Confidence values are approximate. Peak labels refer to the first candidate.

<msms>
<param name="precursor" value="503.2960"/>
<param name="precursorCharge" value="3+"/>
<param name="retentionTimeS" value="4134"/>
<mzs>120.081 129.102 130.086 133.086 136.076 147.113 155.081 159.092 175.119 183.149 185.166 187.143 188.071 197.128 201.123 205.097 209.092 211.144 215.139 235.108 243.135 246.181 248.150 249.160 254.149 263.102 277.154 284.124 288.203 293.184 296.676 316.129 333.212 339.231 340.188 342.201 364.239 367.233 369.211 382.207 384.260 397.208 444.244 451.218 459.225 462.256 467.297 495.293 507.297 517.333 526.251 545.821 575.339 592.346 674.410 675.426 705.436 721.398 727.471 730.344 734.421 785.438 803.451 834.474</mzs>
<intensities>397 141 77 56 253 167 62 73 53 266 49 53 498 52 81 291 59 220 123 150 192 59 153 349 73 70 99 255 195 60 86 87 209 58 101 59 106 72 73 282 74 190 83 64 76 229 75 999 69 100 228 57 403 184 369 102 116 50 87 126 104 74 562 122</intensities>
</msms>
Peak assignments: 495.293 b(5); 803.451 y(7); 575.339 y(5); 674.410 y(6); 382.207 internal-PGVQ; 183.149 a(2); 462.256 y(4); 211.144 b(2); 333.212 y(3); 243.135 internal-LE; 592.346 b(6); 147.113 y(1); 129.102 y(1)-H2O; 215.139 internal-LE-CO; 834.474 b(8); 705.436 b(7); 340.188 internal-PLE; 444.244 y(4)-H2O; 130.086 y(1)-NH3; 467.297 a(5); 785.438 y(7)-H2O; 254.149 internal-PGV; 367.233 b(4); 507.297 y(9)²⁺; 155.081 internal-PG; 246.181 y(2); 342.201 internal-LEV
Sequence: LPGVQPLEVLESVK
Estimated confidence: almost certain
Elemental formula: C69H118N16O21
Precursor error: +0.3 ppm
Backbone bonds with an ion: 11 of 13
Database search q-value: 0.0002
Observed mass: 1506.866 Da
Stretches of unproven order: L1-P2, G3-V4

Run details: The material is from Psylliodes chrysocephalus. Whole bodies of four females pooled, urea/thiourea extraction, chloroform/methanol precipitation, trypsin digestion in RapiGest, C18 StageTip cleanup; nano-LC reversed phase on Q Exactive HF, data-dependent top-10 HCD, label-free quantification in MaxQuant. Conditions of this sample: material: whole body, adult females (pool of 4). The peptides come from proteins digested with trypsin. Fragmented by HCD.